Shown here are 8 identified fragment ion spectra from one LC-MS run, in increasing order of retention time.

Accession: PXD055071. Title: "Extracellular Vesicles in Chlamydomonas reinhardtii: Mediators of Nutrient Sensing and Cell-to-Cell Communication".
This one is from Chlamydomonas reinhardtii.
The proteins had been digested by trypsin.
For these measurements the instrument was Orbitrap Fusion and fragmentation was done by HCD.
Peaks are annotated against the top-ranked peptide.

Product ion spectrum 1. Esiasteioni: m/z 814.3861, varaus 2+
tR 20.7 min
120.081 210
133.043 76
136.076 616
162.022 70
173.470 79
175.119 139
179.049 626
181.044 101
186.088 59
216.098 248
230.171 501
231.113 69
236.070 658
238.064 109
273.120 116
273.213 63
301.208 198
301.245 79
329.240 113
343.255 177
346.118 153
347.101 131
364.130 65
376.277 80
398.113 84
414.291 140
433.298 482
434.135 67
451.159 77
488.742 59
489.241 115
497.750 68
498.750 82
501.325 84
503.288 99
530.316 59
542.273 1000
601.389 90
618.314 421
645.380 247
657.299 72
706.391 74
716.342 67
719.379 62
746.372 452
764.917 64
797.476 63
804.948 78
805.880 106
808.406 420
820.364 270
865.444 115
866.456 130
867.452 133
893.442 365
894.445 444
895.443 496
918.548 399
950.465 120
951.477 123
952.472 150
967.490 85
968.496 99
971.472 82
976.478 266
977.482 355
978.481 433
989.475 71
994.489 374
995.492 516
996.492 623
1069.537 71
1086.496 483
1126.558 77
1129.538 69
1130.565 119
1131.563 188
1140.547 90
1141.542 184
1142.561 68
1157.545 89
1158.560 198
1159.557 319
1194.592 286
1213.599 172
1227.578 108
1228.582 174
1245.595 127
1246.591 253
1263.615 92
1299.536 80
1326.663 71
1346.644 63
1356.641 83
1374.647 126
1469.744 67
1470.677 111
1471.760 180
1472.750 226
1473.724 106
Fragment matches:
y1: 175.119
y4: 542.273
y5: 657.299
y6: 820.364
y10: 1299.536
b1: 329.240
b3: 530.316
b5: 808.406
b6: 971.472
b7: 1086.496
a1: 301.245
parent-NH3^2: 805.880
F immonium: 120.081
Y immonium: 136.076
cleaved tag: 230.171
Assignment: (+229.16)-VNSYDYN(+0.98)FGYR
Assignment confidence: very high
Modifications: a TMT 6/10/11-plex tag on the N-terminus and deamidation on N7
Theoretical neutral mass: 1626.7517 Da
Matched intensity: 22%
Source protein: Uncharacterized protein (CHLRE_13g577352v5, A0A2K3D081)
Neutral mass: 1626.758 Da
Order taken from the database: N2-S3, Y4-D5, F8-Y10

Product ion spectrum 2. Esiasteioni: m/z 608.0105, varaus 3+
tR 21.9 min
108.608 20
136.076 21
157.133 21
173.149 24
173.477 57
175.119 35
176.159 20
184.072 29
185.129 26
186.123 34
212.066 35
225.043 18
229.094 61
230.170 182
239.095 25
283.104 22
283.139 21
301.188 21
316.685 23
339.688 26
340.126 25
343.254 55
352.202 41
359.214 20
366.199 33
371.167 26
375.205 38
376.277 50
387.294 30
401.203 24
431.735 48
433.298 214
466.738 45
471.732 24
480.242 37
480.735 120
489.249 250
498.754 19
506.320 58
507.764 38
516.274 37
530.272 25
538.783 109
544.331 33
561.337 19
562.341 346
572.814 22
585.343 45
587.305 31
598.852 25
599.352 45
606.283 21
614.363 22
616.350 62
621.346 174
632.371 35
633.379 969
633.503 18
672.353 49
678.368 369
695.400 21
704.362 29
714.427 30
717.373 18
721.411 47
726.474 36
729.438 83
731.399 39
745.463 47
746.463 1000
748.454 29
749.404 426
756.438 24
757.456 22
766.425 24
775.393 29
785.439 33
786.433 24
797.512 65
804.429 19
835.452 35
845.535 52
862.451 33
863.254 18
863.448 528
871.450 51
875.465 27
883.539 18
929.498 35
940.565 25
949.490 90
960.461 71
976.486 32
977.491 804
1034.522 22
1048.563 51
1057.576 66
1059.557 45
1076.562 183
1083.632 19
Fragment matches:
y1: 376.277
y2: 562.341
y3: 633.379
y4: 746.463
y5: 845.535
b1: 343.254
b2: 506.320
b3: 621.346
b4: 678.368
b5: 749.404
b6: 863.448
b7: 977.491
b8: 1076.562
y2-H2O: 544.331
y3-NH3: 616.350
y4-NH3: 729.438
b5-H2O: 731.399
b7-NH3: 960.461
a5: 721.411
a6: 835.452
a8: 1048.563
int(IA-CO): 157.133
int(IA): 185.129
int(NN): 229.094
Y immonium: 136.076
cleaved tag: 230.170
Assignment: (+229.16)-LYDGANNVIAE(+57.02)K(+229.16)
Assignment confidence: high
Modifications: a TMT 6/10/11-plex tag on the N-terminus, carbamidomethylation on E11 and a TMT 6/10/11-plex tag on K12
Theoretical neutral mass: 1821.0038 Da
Matched intensity: 67%
Neutral mass: 1821.010 Da
Order taken from the database: none

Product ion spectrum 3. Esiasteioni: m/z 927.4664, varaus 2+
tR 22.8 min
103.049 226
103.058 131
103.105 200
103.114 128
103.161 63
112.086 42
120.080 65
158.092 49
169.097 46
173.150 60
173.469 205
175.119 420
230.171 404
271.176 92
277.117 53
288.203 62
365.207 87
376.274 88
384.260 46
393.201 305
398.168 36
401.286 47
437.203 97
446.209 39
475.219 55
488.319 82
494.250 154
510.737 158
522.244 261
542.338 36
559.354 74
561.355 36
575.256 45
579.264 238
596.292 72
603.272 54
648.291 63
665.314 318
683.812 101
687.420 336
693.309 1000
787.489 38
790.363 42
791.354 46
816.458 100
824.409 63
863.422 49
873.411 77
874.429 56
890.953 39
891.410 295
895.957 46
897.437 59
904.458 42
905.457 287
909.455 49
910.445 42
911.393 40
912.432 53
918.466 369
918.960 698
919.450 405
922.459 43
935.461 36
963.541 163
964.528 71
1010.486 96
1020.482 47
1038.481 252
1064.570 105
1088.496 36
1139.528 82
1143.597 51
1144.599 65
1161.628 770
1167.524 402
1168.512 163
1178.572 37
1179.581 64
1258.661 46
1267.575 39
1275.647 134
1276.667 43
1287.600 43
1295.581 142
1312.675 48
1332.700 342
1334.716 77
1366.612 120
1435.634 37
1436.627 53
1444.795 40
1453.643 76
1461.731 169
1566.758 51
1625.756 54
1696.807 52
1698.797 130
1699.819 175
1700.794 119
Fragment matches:
y1: 175.119
y2: 288.203
y3: 401.286
y4: 488.319
y5: 559.354
y6: 687.420
y7: 816.458
y8: 963.541
y9: 1064.570
y10: 1161.628
y12: 1332.700
y13: 1461.731
b1: 393.201
b2: 522.244
b3: 579.264
b4: 693.309
b5: 790.363
b6: 891.410
b7: 1038.481
b8: 1167.524
b9: 1295.581
b10: 1366.612
b11: 1453.643
b12: 1566.758
y1-NH3: 158.092
y2-NH3: 271.176
y3-NH3: 384.260
y5-NH3: 542.338
y10-H2O: 1143.597
y10-NH3: 1144.599
y11-NH3: 1258.661
b6-H2O: 873.411
b7-H2O: 1020.482
b11-H2O: 1435.634
b11-NH3: 1436.627
a1: 365.207
a2: 494.250
a4: 665.314
a7: 1010.486
a8: 1139.528
parent-H2O^2: 918.466
parent-NH3^2: 918.960
int(FE): 277.117
int(EGNP): 398.168
int(PTFE): 475.219
R-NH3 immonium: 112.086
F immonium: 120.080
cleaved tag: 230.171
Assignment: (+229.16)-M(+31.99)EGNPTFEQASLLR
Assignment confidence: high
Modifications: a TMT 6/10/11-plex tag on the N-terminus and dioxidation on M1
Theoretical neutral mass: 1852.9192 Da
Matched intensity: 66%
Source protein: MIR domain-containing protein (CHLRE_16g665450v5, A0A2K3CTW4)
Neutral mass: 1852.918 Da
Order taken from the database: none

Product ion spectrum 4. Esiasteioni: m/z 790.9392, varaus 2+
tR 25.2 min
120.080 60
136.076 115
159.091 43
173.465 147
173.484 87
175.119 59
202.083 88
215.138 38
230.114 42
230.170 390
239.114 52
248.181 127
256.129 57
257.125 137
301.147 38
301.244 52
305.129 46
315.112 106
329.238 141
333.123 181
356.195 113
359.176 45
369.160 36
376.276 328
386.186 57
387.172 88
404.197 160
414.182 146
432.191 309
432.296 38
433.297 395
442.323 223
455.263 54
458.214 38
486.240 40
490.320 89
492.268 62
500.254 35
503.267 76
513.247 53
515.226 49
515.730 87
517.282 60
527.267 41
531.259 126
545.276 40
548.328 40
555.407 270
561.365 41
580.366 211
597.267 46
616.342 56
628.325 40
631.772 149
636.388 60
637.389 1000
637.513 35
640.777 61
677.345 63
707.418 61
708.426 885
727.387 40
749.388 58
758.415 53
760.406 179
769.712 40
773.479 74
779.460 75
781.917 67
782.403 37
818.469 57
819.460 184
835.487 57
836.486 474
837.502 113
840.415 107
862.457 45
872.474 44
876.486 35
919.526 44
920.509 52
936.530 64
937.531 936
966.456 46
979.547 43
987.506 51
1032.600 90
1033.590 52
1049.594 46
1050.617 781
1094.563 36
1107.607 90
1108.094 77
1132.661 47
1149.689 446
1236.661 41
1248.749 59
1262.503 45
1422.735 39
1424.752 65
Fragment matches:
y1: 376.276
y2: 433.297
y3: 580.366
y4: 637.389
y5: 708.426
y6: 836.486
y7: 937.531
y8: 1050.617
y9: 1149.689
y10: 1248.749
b3: 202.083
b4: 333.123
b5: 432.191
b6: 531.259
y6-NH3: 819.460
y7-H2O: 919.526
y7-NH3: 920.509
y8-H2O: 1032.600
y8-NH3: 1033.590
y9-NH3: 1132.661
b4-H2O: 315.112
b5-H2O: 414.182
b6-H2O: 513.247
b8-H2O: 727.387
a4: 305.129
a5: 404.197
a6: 503.267
int(LT): 215.138
int(TQ): 230.114
int(QAG): 257.125
F immonium: 120.080
cleaved tag: 230.170
Assignment: GGSMVVLTQAGFGK(+229.16)
Assignment confidence: very high
Modifications: a TMT 6/10/11-plex tag on K14
Theoretical neutral mass: 1579.8595 Da
Matched intensity: 63%
Source protein: Uncharacterized protein (CHLRE_07g321400v5, A0A2K3DJ22)
Neutral mass: 1579.864 Da
Order taken from the database: G1-S3

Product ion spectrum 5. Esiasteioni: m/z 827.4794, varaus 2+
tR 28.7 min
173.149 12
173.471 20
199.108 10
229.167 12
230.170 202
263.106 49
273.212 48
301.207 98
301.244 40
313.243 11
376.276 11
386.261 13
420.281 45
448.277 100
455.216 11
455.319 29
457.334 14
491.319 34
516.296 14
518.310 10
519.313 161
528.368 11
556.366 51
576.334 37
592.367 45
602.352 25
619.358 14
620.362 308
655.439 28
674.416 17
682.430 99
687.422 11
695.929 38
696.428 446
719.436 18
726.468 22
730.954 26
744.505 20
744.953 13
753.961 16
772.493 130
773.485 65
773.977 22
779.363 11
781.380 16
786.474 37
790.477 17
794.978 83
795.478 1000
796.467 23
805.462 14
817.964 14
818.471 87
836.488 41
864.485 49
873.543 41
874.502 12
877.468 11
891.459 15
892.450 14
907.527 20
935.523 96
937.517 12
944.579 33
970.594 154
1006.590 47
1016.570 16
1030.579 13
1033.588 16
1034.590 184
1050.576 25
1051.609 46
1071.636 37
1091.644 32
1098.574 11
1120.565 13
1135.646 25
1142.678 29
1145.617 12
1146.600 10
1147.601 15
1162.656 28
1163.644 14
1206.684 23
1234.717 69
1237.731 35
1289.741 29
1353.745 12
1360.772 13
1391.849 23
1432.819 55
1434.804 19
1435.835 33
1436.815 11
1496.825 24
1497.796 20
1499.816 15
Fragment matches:
y2: 263.106
y4: 719.436
y5: 790.477
y8: 1135.646
y9: 1206.684
y10: 1353.745
b1: 301.207
b2: 448.277
b3: 519.313
b4: 620.362
b6: 864.485
b7: 935.523
b8: 1034.590
b9: 1391.849
b9^2: 696.428
b10^2: 744.953
y2-CH4SO: 199.108
y3-CH4SO: 556.366
y4-CH4SO: 655.439
y6-CH4SO: 873.543
y7-CH4SO: 970.594
y8-CH4SO: 1071.636
y9-CH4SO: 1142.678
y10-CH4SO: 1289.741
b4-H2O: 602.352
b8-H2O: 1016.570
b9-H2O^2: 687.422
a1: 273.212
a2: 420.281
a3: 491.319
a4: 592.367
a6: 836.488
a7: 907.527
a8: 1006.590
parent-CH4SO^2: 795.478
parent-H2O^2: 818.471
int(PFAVK(+229.16)): 772.493
cleaved tag: 230.170
Assignment: (+229.16)-AFATPFAVK(+229.16)PM(+15.99)
Assignment confidence: high
Modifications: a TMT 6/10/11-plex tag on the N-terminus, a TMT 6/10/11-plex tag on K9 and oxidation on M11
Theoretical neutral mass: 1652.9366 Da
Matched intensity: 73%
Neutral mass: 1652.944 Da
Termini: one end was not made by the enzyme
Order taken from the database: P5-F6

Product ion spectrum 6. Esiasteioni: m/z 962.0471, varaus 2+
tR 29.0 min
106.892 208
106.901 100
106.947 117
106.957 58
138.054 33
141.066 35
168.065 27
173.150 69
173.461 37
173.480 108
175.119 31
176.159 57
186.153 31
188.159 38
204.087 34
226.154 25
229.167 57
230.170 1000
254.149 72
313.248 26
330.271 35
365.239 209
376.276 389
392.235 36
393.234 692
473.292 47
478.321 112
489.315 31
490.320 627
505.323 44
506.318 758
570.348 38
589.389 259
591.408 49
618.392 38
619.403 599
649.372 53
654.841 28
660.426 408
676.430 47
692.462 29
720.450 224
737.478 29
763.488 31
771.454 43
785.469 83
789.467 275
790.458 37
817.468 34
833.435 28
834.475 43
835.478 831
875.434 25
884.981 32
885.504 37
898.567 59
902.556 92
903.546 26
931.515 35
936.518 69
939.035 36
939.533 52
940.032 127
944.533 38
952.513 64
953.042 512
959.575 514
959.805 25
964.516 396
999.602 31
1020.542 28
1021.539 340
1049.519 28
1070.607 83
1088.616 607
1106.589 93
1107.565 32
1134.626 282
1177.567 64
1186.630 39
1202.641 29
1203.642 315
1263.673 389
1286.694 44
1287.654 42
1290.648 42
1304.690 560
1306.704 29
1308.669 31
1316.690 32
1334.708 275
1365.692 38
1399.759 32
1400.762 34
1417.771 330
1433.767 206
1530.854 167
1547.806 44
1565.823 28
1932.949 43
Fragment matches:
y1: 376.276
y2: 490.320
y3: 589.389
y4: 660.426
y5: 789.467
y6: 902.556
y7: 959.575
y8: 1088.616
y9: 1203.642
y10: 1304.690
y11: 1417.771
y12: 1530.854
b1: 393.234
b2: 506.318
b3: 619.403
b4: 720.450
b5: 835.478
b6: 964.516
b7: 1021.539
b8: 1134.626
b9: 1263.673
b10: 1334.708
b11: 1433.767
b12: 1547.806
y2-NH3: 473.292
y5-H2O: 771.454
y8-H2O: 1070.607
y10-NH3: 1287.654
y11-H2O: 1399.759
y11-NH3: 1400.762
b5-H2O: 817.468
b10-H2O: 1316.690
a1: 365.239
a2: 478.321
a3: 591.408
a10: 1306.704
parent-H2O^2: 953.042
cleaved tag: 230.170
Assignment: (+229.16)-YLLTDEGLEAVNK(+229.16)
Assignment confidence: very high
Modifications: a TMT 6/10/11-plex tag on the N-terminus and a TMT 6/10/11-plex tag on K13
Theoretical neutral mass: 1922.0766 Da
Matched intensity: 80%
Source protein: Maltose/maltodextrin-binding periplasmic protein (malE, P0AEX9)
Neutral mass: 1922.080 Da
Termini: one end was not made by the enzyme
Order taken from the database: none

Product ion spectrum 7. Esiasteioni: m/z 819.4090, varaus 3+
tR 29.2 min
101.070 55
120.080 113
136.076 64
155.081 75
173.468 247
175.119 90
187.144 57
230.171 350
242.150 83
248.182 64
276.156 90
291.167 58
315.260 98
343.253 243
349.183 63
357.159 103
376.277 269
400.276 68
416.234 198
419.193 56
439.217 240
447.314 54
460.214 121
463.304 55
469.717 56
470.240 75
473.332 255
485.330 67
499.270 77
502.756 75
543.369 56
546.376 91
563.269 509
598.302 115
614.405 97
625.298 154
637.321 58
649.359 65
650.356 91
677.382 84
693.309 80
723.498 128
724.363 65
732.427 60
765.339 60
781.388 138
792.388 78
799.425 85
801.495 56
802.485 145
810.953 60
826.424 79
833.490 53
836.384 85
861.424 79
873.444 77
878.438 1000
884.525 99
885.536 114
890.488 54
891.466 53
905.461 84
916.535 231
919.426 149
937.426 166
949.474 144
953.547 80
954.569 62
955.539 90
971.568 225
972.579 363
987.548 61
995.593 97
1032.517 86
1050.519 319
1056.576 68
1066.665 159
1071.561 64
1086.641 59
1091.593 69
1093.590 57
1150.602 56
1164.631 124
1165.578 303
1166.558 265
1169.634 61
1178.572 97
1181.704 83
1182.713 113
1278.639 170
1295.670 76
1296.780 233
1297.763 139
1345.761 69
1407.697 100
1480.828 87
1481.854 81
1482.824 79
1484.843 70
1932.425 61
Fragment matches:
y1: 175.119
y3: 349.183
y5: 625.298
y6: 724.363
y7: 781.388
y8: 878.438
y9: 949.474
y12: 1278.639
b2: 416.234
b3: 563.269
b4: 765.339
b5: 836.384
b6: 937.426
b7: 1050.519
b8: 1178.572
y4-H2O: 460.214
b3-CH4SO: 499.270
b6-H2O: 919.426
Q immonium: 101.070
F immonium: 120.080
cleaved tag: 230.171
Assignment: (+229.16)-ADM(+15.99)W(+15.99)ATIQLDTAPGVFESSR
Assignment confidence: high
Modifications: a TMT 6/10/11-plex tag on the N-terminus, oxidation on M3 and oxidation on W4
Theoretical neutral mass: 2455.1892 Da
Matched intensity: 33%
Neutral mass: 2455.205 Da
Order taken from the database: A1-D2, L9-T11, F16-E17

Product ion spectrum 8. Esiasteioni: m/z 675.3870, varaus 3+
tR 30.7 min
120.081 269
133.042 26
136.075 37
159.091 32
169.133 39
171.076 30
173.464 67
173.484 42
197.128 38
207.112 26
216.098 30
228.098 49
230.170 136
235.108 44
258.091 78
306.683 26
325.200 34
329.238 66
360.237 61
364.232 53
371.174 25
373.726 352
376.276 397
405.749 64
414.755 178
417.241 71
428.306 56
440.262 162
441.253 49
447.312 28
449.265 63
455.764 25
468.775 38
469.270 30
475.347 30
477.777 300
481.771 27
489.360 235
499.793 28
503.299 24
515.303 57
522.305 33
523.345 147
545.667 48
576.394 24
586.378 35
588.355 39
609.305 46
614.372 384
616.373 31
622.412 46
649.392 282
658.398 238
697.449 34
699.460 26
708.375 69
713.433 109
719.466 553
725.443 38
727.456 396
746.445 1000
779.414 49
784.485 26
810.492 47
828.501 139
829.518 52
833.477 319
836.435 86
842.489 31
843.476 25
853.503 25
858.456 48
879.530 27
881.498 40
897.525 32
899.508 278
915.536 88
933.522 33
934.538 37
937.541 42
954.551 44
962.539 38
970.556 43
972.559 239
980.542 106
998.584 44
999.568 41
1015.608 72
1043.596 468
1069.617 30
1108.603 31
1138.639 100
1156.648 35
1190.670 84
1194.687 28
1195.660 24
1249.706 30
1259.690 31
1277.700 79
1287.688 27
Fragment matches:
y1: 376.276
y2: 489.360
y3: 649.392
y3^2: 325.200
y4: 746.445
y4^2: 373.726
y5: 833.477
y5^2: 417.241
y6: 980.542
y8: 1108.603
b1: 329.238
b2: 428.306
b4: 614.372
b5: 727.456
b6: 828.501
b7: 915.536
b8: 972.559
b9: 1043.596
b10: 1190.670
b11: 1277.700
y6-H2O: 962.539
y6-H2O^2: 481.771
b6-H2O: 810.492
b7-H2O: 897.525
b8-H2O: 954.551
b11-H2O: 1259.690
a4: 586.378
a5: 699.460
a11: 1249.706
int(FS-CO): 207.112
int(SGA): 216.098
int(FS): 235.108
int(PC(+57.02)): 258.091
int(PC(+57.02)L): 371.174
F immonium: 120.081
C(cam) immonium: 133.042
cleaved tag: 230.170
Assignment: (+229.16)-VVGEITSGAFSPC(+57.02)LK(+229.16) isolated at M+1
Assignment confidence: high
Modifications: a TMT 6/10/11-plex tag on the N-terminus, carbamidomethylation on C13 and a TMT 6/10/11-plex tag on K15
Theoretical neutral mass: 2022.1225 Da
Matched intensity: 58%
Source protein: Aminomethyltransferase (CHLRE_03g193750v5, A0A2K3DYI9)
Neutral mass: 2023.139 Da (M+1 peak)
Order taken from the database: G3-E4